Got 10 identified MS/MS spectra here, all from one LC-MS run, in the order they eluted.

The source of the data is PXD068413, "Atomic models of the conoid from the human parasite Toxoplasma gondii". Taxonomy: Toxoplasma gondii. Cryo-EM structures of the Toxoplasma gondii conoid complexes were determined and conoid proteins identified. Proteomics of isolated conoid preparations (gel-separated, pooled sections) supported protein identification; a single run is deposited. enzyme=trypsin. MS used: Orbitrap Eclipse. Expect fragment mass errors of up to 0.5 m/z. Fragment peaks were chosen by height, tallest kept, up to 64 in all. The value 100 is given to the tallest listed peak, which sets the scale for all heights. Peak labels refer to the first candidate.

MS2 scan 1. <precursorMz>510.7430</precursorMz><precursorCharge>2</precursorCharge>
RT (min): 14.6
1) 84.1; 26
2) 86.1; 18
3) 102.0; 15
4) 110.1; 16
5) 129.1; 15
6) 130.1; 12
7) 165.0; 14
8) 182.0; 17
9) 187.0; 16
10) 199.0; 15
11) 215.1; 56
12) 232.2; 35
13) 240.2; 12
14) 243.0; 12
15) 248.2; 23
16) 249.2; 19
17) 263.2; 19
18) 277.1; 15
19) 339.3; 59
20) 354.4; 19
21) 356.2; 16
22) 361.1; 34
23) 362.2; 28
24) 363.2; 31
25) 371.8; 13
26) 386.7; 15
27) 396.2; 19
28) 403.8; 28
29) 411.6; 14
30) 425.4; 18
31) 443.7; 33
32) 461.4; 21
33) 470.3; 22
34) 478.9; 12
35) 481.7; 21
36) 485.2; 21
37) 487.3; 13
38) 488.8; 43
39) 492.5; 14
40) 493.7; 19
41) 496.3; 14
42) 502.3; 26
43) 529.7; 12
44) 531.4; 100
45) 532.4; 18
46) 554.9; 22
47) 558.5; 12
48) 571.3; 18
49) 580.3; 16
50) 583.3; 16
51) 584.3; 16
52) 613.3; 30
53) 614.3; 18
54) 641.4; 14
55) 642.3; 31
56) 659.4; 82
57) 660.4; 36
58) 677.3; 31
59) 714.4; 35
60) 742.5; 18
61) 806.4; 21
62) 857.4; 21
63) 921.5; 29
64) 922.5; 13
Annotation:
86.1	L/I immonium
215.1	b2
232.2	y2
361.1	y3
362.2	b3
403.8	y7^2
461.4	y8^2
531.4	y5
532.4	y5+i
641.4	y6-H2O
642.3	b6-H2O
659.4	y6
806.4	y7
921.5	y8
922.5	y8+i
First choice: VDM[+15.9949]QGIEGR
Reliability: firm, 99%
Measured neutral mass: 1019.471 Da
Order taken from the database: G5-I6, G8-R9

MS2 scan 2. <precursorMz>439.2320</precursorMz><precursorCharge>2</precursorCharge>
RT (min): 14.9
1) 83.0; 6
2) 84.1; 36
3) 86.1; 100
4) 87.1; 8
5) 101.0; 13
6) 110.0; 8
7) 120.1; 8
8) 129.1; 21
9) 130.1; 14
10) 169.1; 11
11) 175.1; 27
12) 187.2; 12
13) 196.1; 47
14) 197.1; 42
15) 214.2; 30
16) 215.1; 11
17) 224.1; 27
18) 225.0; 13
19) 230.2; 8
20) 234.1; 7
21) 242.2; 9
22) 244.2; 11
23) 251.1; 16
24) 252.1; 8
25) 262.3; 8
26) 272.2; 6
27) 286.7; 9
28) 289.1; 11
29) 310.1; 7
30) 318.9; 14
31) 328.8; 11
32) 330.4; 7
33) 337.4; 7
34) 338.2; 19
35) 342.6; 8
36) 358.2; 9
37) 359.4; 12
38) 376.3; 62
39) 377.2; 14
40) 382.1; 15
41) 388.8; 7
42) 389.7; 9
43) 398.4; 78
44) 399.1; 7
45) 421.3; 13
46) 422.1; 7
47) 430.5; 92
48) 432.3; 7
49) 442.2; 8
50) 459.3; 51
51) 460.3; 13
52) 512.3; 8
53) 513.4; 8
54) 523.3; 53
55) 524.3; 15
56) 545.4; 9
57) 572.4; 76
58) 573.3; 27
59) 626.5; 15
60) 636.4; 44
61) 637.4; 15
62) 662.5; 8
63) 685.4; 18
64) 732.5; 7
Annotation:
86.1	L/I immonium
101.0	a1
175.1	y1
214.2	a2
224.1	b2-H2O
242.2	b2
262.3	y4^2
272.2	y2-NH3
289.1	y2
318.9	y5^2
337.4	b3-H2O
338.2	b3-NH3
358.2	y3-H2O
376.3	y3
377.2	y3+i
430.5	p-H2O^2
523.3	y4
524.3	y4+i
636.4	y5
637.4	y5+i
685.4	b6-H2O
732.5	y6-NH3
First choice: QLLM[+15.9949]SNR
Reliability: firm, 99%
Measured neutral mass: 876.449 Da
Order taken from the database: Q1-L2

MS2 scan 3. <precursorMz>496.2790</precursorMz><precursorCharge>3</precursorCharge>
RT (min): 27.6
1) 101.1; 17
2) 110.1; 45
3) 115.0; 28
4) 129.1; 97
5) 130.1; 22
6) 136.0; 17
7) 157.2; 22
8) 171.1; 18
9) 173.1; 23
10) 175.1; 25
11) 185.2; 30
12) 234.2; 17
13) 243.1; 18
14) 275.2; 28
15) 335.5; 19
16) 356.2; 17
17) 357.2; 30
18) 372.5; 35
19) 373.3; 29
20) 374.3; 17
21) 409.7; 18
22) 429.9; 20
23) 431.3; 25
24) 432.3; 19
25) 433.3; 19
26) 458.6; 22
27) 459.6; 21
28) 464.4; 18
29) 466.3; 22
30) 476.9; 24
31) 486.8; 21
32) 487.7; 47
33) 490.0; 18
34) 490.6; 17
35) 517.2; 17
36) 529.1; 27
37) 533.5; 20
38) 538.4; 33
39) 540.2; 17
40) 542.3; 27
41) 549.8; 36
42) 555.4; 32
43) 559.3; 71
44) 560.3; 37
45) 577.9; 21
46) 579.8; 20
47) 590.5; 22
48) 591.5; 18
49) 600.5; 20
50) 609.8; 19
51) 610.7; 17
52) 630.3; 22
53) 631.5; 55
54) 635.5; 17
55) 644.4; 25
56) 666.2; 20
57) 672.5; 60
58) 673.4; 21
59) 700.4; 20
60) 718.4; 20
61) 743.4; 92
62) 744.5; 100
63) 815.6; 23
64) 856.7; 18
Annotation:
129.1	y1-H2O
275.2	y2
372.5	b7^2
374.3	y3
431.3	y4
464.4	b9^2
490.6	p-H2O^3
542.3	y5-H2O or b5-NH3
559.3	b5
560.3	y5
631.5	y6
644.4	a6
672.5	b6
673.4	b6+i
743.4	b7
744.5	y7
815.6	y8
First choice: ERDSALALAEGVKK
Reliability: firm, 98%
Measured neutral mass: 1485.815 Da
Order taken from the database: E1-A5

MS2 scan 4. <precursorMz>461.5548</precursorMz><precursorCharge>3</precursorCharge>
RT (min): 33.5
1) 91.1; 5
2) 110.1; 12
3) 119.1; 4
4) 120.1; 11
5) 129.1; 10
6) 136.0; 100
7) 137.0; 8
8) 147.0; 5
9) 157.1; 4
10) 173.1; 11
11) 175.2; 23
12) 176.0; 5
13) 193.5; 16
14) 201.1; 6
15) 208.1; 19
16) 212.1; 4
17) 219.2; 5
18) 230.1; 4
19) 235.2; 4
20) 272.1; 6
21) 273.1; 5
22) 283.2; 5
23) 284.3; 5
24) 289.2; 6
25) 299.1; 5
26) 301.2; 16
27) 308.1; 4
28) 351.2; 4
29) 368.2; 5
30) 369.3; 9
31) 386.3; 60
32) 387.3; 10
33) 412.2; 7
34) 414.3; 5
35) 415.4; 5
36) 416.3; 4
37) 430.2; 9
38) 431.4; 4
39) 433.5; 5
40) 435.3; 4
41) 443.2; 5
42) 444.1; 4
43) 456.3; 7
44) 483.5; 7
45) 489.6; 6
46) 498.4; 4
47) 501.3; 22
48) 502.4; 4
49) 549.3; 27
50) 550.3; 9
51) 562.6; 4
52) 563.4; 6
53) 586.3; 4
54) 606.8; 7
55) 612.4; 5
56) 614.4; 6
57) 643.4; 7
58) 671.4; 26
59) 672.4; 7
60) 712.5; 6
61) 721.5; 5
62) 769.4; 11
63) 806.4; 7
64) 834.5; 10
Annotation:
110.1	H immonium
136.0	Y immonium
175.2	y1
283.2	b2-H2O
289.2	y2
301.2	b2
368.2	y3-H2O
369.3	y3-NH3
386.3	y3
387.3	y3+i
412.2	b3-H2O
430.2	b3
501.3	b4
502.4	b4+i
549.3	y4
550.3	y4+i
671.4	b6
672.4	b6+i
712.5	y5
769.4	y6
834.5	b7
First choice: HYEALGYYPNR
Reliability: firm, 99%
Measured neutral mass: 1381.643 Da
Order taken from the database: H1-Y2

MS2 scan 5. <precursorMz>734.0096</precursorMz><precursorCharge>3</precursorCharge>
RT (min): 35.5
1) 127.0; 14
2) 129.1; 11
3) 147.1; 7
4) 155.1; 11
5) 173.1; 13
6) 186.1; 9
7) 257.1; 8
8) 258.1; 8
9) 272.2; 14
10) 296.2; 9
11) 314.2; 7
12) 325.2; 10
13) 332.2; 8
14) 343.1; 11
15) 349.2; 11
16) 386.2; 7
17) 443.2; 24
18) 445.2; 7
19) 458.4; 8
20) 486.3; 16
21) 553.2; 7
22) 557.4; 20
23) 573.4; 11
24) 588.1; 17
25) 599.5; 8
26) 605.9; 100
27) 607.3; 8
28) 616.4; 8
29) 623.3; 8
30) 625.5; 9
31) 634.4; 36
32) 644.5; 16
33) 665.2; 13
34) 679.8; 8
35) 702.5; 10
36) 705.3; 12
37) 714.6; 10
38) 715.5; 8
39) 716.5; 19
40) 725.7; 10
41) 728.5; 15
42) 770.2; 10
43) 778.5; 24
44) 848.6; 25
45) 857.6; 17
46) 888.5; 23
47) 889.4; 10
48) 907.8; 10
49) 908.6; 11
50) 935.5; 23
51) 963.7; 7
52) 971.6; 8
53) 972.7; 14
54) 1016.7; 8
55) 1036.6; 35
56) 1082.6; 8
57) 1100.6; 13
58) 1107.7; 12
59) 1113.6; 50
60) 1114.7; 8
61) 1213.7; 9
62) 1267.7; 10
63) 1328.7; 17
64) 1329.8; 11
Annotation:
129.1	b2
257.1	b3
349.2	y3
386.2	b4
486.3	y4
553.2	y14^3
599.5	y5
605.9	y16^3
607.3	y10^2
665.2	y11^2
714.6	y12^2
728.5	y6
778.5	y13^2
848.6	y15-H2O^2
857.6	y15^2 or y7
963.7	y17-H2O^2
971.6	y8
972.7	y17^2
1036.6	y18^2
1082.6	y9-H2O or b11-H2O
1100.6	y9 or b11
1213.7	y10
1328.7	y11
1329.8	y11+i
First choice: AGQETGTQVDLENEELHSSR
Reliability: firm, 99%
Measured neutral mass: 2199.007 Da
Order taken from the database: A1-G2, T5-G6, L11-E12, N13-E14, S18-R20

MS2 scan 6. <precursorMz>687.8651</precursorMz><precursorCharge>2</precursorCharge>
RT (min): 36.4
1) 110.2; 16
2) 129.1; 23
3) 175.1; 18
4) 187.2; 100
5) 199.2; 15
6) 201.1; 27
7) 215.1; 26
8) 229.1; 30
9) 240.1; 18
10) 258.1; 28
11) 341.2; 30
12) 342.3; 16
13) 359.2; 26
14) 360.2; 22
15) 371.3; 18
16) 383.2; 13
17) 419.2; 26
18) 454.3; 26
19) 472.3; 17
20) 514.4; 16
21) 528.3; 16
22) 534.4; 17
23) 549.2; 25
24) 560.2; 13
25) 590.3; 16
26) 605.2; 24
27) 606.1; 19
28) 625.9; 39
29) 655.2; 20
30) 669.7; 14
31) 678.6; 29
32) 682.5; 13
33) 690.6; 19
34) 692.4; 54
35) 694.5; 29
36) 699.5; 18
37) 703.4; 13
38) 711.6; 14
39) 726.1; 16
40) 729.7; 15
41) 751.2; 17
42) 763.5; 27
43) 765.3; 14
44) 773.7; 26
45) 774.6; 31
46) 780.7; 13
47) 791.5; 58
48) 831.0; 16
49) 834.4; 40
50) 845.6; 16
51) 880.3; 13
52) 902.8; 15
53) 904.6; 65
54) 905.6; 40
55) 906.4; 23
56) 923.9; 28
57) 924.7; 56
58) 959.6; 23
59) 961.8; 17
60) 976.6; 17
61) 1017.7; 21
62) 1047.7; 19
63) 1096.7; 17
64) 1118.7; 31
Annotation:
129.1	y1-H2O
201.1	a2 or y2-NH3
229.1	b2
371.3	a4
534.4	y6
605.2	y7
699.5	b8
763.5	y9
834.4	y10
976.6	y12
1047.7	y13
First choice: EVVAAAASAASSAAAK
Reliability: firm, 99%
Measured neutral mass: 1373.716 Da
Order taken from the database: E1-V2, S11-K16

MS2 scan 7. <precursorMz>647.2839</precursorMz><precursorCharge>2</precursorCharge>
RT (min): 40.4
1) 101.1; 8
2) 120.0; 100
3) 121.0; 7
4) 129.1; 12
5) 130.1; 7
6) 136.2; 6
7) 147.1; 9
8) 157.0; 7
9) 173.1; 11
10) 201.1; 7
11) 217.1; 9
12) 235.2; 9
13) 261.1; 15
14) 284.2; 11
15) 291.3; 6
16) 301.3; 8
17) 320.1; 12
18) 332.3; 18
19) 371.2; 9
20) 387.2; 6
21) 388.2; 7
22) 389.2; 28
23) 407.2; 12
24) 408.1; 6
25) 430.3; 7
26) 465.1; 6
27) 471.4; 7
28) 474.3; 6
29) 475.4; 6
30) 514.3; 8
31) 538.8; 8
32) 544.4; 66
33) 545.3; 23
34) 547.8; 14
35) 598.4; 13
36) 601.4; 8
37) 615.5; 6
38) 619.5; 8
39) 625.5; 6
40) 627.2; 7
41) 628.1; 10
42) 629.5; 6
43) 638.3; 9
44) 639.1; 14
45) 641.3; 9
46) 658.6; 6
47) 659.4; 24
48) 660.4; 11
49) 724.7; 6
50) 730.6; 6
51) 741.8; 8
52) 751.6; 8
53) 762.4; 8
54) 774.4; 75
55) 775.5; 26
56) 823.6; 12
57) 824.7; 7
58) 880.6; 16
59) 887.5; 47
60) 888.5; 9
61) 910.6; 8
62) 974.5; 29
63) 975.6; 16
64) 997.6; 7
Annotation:
120.0	F immonium
129.1	y1-H2O
147.1	y1
173.1	b2
261.1	y3
332.3	y4
389.2	b4-H2O
407.2	b4
430.3	y5-NH3
544.4	y6
545.3	y6+i
638.3	p-H2O^2
641.3	y7-H2O
659.4	y7
660.4	y7+i
774.4	y8
775.5	y8+i
887.5	y9
888.5	y9+i
974.5	y10
975.6	y10+i
First choice: GDFSIDDPDAGGK
Reliability: firm, 99%
Measured neutral mass: 1292.553 Da
Order taken from the database: G1-D2, P8-D9

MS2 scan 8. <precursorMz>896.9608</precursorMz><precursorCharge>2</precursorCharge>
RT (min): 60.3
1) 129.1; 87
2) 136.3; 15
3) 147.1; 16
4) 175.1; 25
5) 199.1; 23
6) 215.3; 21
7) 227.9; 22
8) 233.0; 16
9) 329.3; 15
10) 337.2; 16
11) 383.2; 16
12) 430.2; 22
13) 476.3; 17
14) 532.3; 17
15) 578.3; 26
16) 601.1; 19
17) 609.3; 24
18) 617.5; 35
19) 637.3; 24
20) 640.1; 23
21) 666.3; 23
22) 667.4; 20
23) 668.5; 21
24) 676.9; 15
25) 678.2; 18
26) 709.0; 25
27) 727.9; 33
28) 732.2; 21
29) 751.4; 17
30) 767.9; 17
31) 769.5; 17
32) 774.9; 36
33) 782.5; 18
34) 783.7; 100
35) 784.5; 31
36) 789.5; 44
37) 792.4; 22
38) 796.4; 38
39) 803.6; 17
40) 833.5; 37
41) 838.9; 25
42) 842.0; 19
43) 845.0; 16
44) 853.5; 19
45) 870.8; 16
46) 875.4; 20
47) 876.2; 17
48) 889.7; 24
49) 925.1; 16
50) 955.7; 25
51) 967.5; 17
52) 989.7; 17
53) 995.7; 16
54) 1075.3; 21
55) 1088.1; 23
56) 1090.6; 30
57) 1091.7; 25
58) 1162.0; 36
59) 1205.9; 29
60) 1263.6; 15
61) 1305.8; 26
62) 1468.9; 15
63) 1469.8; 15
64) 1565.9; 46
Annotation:
129.1	y1-H2O
136.3	Y immonium
147.1	y1
476.3	y4
783.7	y13^2
789.5	y7
889.7	b7
1090.6	y9
1091.7	y9+i
1305.8	y11
1468.9	y12
1469.8	y12+i
1565.9	y13
First choice: VKPYTNWDVLTAEEK
Reliability: firm, 99%
Measured neutral mass: 1791.907 Da
Order taken from the database: V1-K2, T5-N6, V9-T11, A12-E14

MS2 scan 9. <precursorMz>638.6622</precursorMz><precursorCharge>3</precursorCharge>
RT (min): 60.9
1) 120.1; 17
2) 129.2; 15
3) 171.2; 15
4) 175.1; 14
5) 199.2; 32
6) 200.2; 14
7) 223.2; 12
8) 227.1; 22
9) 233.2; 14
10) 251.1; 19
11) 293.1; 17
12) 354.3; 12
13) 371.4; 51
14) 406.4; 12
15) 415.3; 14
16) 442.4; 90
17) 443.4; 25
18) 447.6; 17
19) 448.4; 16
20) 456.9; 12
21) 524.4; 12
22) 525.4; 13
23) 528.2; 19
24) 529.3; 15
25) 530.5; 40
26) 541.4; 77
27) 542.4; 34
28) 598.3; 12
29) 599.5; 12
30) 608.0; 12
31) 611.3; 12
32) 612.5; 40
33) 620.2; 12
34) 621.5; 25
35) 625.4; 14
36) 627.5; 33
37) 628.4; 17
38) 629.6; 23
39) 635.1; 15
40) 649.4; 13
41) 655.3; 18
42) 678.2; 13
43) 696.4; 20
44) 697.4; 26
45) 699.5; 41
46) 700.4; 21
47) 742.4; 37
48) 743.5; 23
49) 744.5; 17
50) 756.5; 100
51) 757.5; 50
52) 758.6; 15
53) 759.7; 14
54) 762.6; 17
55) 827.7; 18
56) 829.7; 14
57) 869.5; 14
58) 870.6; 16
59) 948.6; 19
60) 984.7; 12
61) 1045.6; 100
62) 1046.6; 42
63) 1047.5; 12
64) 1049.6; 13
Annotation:
175.1	y1
223.2	a2
233.2	b2-H2O
354.3	y3-NH3
371.4	y3
415.3	b7^2
442.4	y4
443.4	y4+i
524.4	y5-NH3
541.4	y5
542.4	y5+i
599.5	a5 or b11-H2O^2
612.5	y6
627.5	b5
628.4	b5+i
699.5	y7
700.4	y7+i
742.4	b6
743.5	b6+i
756.5	y8
757.5	y8+i
869.5	y9
870.6	b17^2
984.7	y10
1045.6	b9
1046.6	b9+i
First choice: HLYNVDSTDLGSAVAPVR
Reliability: firm, 99%
Measured neutral mass: 1912.965 Da
Order taken from the database: H1-V5, P16-V17

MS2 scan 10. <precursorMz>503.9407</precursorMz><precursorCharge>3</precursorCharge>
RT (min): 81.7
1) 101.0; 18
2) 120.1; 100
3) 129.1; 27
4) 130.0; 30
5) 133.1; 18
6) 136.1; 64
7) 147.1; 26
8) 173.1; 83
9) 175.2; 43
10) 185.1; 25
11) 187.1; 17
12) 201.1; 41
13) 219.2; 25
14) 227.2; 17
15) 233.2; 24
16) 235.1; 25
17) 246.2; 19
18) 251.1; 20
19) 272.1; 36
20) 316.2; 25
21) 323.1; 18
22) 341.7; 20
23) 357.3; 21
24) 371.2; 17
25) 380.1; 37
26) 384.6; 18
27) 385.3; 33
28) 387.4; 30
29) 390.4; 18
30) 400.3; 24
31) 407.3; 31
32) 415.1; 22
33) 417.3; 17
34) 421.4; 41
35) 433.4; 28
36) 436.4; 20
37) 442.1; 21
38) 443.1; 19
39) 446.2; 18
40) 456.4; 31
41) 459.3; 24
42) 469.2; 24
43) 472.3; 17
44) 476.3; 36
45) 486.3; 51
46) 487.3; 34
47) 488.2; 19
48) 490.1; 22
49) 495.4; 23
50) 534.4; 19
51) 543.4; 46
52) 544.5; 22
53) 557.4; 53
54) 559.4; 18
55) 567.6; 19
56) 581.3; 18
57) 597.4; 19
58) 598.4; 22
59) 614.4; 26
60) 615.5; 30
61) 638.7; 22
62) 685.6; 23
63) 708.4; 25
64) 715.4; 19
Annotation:
120.1	F immonium
173.1	a2
175.2	y1
201.1	b2
272.1	y2
385.3	y3
456.4	y4
543.4	y5
544.5	y5+i
597.4	y6-NH3
614.4	y6
First choice: SLFAFGTTAASALPR
Reliability: firm, 99%
Measured neutral mass: 1508.800 Da
Order taken from the database: S1-L2, F3-A9